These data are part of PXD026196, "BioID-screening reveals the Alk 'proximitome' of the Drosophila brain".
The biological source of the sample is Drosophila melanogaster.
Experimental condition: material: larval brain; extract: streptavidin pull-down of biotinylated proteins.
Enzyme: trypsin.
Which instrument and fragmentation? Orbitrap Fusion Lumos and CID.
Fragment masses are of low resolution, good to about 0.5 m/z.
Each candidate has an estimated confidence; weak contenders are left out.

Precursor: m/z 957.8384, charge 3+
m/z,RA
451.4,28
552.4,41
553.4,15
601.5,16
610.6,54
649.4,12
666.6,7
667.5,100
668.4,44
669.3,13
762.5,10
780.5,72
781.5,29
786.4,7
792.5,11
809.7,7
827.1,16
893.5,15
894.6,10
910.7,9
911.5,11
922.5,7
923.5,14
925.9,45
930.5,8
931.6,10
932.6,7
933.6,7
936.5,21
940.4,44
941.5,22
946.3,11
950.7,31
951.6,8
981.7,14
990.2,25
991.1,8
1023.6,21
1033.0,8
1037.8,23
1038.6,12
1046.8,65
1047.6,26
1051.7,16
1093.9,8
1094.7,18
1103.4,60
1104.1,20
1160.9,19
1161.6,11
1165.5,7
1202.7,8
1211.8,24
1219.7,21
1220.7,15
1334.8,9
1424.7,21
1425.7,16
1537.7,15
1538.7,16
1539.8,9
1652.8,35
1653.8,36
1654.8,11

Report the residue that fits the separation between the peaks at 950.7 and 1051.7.
The residue mass of threonine (T) is 101.0, which matches the gap of 101.0.

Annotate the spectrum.
y1 = 451.4, y2 = 552.4, y2 iso1 = 553.4, y9^2 = 610.6, y3-18 = 649.4, y3 = 667.5, y3 iso1 = 668.4, y4-18 = 762.5, y4 = 780.5, y4 iso1 = 781.5, y13^2 = 809.7, b16^2 = 827.1, y5 = 893.5, y5 iso1 = 894.6, y6 = 950.7, y6 iso1 = 951.6, b20^2 = 990.2, b21^2 = 1046.8, y7 = 1051.7, b22^2 = 1103.4, b23^2 = 1160.9, y20^2 = 1165.5, y9-17 or b24-17^2 = 1202.7, y9 = 1219.7, y9 iso1 = 1220.7, y10 = 1334.8, b14 = 1424.7, b14 iso1 = 1425.7, b15 = 1537.7, b15 iso1 = 1538.7, b16 = 1652.8, b16 iso1 = 1653.8

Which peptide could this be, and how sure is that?
#1 IDAENGSIEHSTGILDPATGLIDTK[TMTpro] (0.99)